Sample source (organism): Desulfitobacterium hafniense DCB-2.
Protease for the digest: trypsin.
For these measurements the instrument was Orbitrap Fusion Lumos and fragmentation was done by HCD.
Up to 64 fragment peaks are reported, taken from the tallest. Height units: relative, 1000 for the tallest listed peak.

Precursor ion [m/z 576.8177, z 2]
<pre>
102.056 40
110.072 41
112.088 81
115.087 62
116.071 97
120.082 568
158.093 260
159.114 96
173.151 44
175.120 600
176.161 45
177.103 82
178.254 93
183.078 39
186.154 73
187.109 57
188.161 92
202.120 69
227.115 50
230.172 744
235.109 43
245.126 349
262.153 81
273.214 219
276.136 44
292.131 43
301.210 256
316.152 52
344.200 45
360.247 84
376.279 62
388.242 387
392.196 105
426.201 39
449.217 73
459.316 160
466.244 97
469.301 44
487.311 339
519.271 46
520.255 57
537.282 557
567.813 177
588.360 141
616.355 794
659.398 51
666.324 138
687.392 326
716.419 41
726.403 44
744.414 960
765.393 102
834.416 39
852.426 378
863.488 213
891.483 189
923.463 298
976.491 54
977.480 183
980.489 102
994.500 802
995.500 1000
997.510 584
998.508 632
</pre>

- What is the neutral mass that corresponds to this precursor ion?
  The neutral mass is 1151.621 Da, from (m/z − 1.00728) × 2.

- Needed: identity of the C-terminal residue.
  R (arginine).

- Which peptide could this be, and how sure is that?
  [TMT6plex]-ASVEAGFSR (99%)

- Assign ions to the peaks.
  744.414 b6 | 616.355 b4 | 230.172 tag ion | 175.120 y1 | 120.082 F immonium | 537.282 y5 | 388.242 b2 | 852.426 y8 | 245.126 y2-NH3 | 487.311 b3 | 687.392 b5 | 158.093 y1-NH3 | 301.210 b1 | 273.214 a1 | 863.488 a7 | 891.483 b7 | 567.813 p-H2O++ | 459.316 a3 | 588.360 a4 | 666.324 y6 | 392.196 y3-NH3 | 765.393 y7 | 466.244 y4 | 159.114 int. SV-CO | 360.247 a2 | 112.088 R-NH3 immonium | 262.153 y2 | 449.217 y4-NH3 | 520.255 y5-NH3 | 187.109 int. SV | 316.152 int. SVE | 659.398 a5 | 519.271 y5-H2O | 726.403 b6-H2O | 469.301 b3-H2O | 276.136 int. AGF | 292.131 int. GFS | 235.109 int. FS | 716.419 a6 | 102.056 E immonium | 834.416 y8-H2O

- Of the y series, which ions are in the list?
  y1, y2, y4, y5, y6, y7 and y8.

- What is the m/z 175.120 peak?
  m/z 175.120 is due to y1, that is, the last residue (R), charge 1+.

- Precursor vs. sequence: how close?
  The m/z should be 576.8142 in theory, so the error is +6.1 ppm.

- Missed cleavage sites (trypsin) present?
  None present.